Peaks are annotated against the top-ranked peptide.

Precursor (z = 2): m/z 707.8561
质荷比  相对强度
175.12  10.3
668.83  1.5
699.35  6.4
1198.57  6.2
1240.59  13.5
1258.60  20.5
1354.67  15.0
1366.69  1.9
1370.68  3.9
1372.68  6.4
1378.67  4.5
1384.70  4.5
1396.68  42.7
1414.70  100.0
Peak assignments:
| m/z | ion |
|---|---|
| 1414.70 | p |
| 1240.59 | b11 |
| 175.12 | y1 |
| 699.35 | p-NH3²⁺ |
Best match: (+42.01)-STRSVSSSSYRR
Reliability: possible

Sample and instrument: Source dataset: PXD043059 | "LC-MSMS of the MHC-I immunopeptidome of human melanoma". The sample derives from Homo sapiens. Experimental condition: extract: MHC class I immunoprecipitated peptides. Measurement was carried out with no protease digestion. Spectrometer: orbitrap.